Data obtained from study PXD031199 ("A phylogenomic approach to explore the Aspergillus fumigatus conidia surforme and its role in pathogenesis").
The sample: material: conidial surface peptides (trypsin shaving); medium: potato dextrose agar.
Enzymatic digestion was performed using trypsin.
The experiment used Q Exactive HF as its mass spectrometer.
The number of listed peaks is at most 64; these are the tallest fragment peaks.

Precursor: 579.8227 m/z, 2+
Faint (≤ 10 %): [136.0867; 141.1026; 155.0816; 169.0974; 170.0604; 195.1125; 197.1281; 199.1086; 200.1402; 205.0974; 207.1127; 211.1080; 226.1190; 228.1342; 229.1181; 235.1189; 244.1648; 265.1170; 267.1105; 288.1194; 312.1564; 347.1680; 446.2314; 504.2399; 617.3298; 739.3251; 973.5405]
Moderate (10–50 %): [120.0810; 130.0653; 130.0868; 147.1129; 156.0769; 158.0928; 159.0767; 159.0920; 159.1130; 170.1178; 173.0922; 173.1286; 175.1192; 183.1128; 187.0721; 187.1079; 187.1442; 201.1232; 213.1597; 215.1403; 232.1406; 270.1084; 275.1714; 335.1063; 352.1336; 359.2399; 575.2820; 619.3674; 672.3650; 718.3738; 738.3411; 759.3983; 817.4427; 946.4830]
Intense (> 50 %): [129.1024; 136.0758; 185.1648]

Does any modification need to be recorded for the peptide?
No modifications to list.

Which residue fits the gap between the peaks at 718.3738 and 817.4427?
Here the gap is 99.0689, a match for valine (V) with its residue mass of 99.0684.

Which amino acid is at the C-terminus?
Lysine (K).

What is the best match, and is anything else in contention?
  VIEVTLNDGAK (0.99)

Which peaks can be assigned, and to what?
129.1024 = y1-H2O; 130.0868 = y1-NH3; 147.1129 = y1; 185.1648 = a2; 200.1402 = y2-H2O; 201.1232 = y2-NH3; 213.1597 = b2; 275.1714 = y3; 504.2399 = y5; 617.3298 = y6; 718.3738 = y7; 817.4427 = y8; 946.4830 = y9
Likely co-fragmented peptide: ADTLSPTDLAR, charge 2, m/z 580.30; its peaks: 175.1192 = y1; 187.0721 = b2; 288.1194 = b3; 359.2399 = y3; 672.3650 = y6; 759.3983 = y7